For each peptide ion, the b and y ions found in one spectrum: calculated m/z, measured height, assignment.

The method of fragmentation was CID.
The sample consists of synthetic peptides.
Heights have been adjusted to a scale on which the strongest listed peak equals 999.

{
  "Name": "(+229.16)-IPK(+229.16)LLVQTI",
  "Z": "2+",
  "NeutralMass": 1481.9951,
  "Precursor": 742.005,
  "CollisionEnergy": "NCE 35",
  "x": [343.2543, 361.2082, 455.8281, 512.3702, 561.9044, 570.8813, 625.9337, 676.4575, 686.4447, 797.5649, 910.6490, 1023.7330, 1043.7026, 1122.8015, 1140.7554, 1250.8601],
  "relInt": [460, 20, 150, 519, 719, 100, 949, 909, 90, 40, 40, 110, 10, 220, 999, 30],
  "ion": ["b(1)", "y(3)", "b(4)²⁺", "b(5)²⁺", "b(6)²⁺", "y(8)²⁺", "b(7)²⁺", "b(8)²⁺", "y(6)", "b(3)", "b(4)", "b(5)", "y(7)", "b(6)", "y(8)", "b(7)"]
}

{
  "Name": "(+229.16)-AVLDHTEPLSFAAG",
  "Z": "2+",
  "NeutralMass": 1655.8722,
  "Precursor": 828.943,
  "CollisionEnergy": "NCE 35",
  "x": [301.2073, 400.2757, 498.2716, 513.3598, 515.2536, 546.7980, 603.3400, 628.3867, 629.3091, 646.8560, 662.3508, 720.3903, 755.9088, 765.4457, 791.3934, 866.4933, 995.5359, 1029.5000, 1144.5270, 1205.6727],
  "relInt": [10, 20, 90, 10, 30, 40, 190, 80, 30, 110, 160, 140, 999, 50, 759, 40, 350, 20, 20, 30],
  "ion": ["b(1)", "b(2)", "b(7)²⁺", "b(3)", "y(10)²⁺", "b(8)²⁺", "b(9)²⁺", "b(4)", "y(12)²⁺", "b(10)²⁺", "y(7)", "b(11)²⁺", "b(12)²⁺", "b(5)", "y(8)", "b(6)", "b(7)", "y(10)", "y(11)", "b(9)"]
}

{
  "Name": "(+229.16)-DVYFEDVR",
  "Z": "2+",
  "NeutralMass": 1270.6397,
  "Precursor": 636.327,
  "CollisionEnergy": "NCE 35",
  "x": [274.1874, 345.1971, 389.2143, 444.2656, 607.3289, 754.3973, 828.3887, 883.4399, 927.4570, 998.4669, 1097.5353],
  "relInt": [719, 40, 30, 30, 40, 30, 20, 50, 30, 999, 30],
  "ion": ["y(2)", "b(1)", "y(3)", "b(2)", "b(3)", "b(4)", "y(6)", "b(5)", "y(7)", "b(6)", "b(7)"]
}

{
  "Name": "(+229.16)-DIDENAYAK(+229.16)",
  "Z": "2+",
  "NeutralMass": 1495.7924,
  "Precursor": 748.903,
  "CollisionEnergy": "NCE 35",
  "x": [345.1971, 376.2757, 447.3128, 458.2812, 573.3082, 610.3762, 681.4133, 702.3508, 795.4562, 816.3937, 887.4308, 924.4988, 1039.5258, 1050.4941, 1121.5312, 1152.6099],
  "relInt": [310, 220, 240, 110, 999, 250, 180, 220, 250, 190, 240, 769, 270, 240, 190, 200],
  "ion": ["b(1)", "y(1)", "y(2)", "b(2)", "b(3)", "y(3)", "y(4)", "b(4)", "y(5)", "b(5)", "b(6)", "y(6)", "y(7)", "b(7)", "b(8)", "y(8)"]
}

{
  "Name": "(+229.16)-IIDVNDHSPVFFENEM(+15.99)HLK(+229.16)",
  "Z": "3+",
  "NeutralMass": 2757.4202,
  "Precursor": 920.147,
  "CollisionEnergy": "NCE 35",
  "x": [343.2543, 376.2757, 456.3383, 489.3598, 508.7735, 518.7849, 562.3009, 571.3653, 610.8273, 626.4187, 646.8290, 660.3615, 670.4337, 720.3632, 733.8957, 773.4541, 784.4766, 807.4299, 818.4238, 861.9398, 871.9512, 899.5035, 902.4967, 928.9727, 930.4692, 993.4940, 1016.5396, 1036.5625, 1045.0042, 1067.0116, 1094.5383, 1123.5945, 1135.5411, 1145.5823, 1152.0519, 1192.0831, 1208.5939, 1292.6506, 1319.7157, 1439.7190, 1635.8402],
  "relInt": [20, 80, 20, 50, 10, 30, 60, 110, 10, 60, 20, 70, 20, 30, 40, 30, 30, 40, 130, 70, 50, 999, 20, 20, 40, 70, 40, 80, 20, 20, 80, 100, 40, 30, 20, 60, 30, 50, 20, 30, 20],
  "ion": ["b(1)", "y(1)", "b(2)", "y(2)", "y(6)²⁺", "b(7)²⁺", "b(8)²⁺", "b(3)", "b(9)²⁺", "y(3)", "y(8)²⁺", "b(10)²⁺", "b(4)", "y(9)²⁺", "b(11)²⁺", "y(4)", "b(5)", "b(12)²⁺", "y(11)²⁺", "y(12)²⁺", "b(13)²⁺", "b(6)", "y(5)", "b(14)²⁺", "y(13)²⁺", "b(15)²⁺", "y(6)", "b(7)", "y(15)²⁺", "b(16)²⁺", "y(16)²⁺", "b(8)", "b(17)²⁺", "y(7)", "y(17)²⁺", "b(18)²⁺", "y(18)²⁺", "y(8)", "b(10)", "y(9)", "y(11)"]
}

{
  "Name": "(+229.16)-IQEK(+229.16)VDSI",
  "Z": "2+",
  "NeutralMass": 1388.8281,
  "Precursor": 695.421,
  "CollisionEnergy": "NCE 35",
  "x": [343.2543, 471.3128, 479.3103, 528.8445, 586.3580, 600.3555, 629.8740, 790.4872, 919.5298, 1047.5884],
  "relInt": [95, 54, 162, 108, 999, 122, 149, 108, 54, 122],
  "ion": ["b(1)", "b(2)", "b(4)²⁺", "b(5)²⁺", "b(6)²⁺", "b(3)", "b(7)²⁺", "y(5)", "y(6)", "y(7)"]
}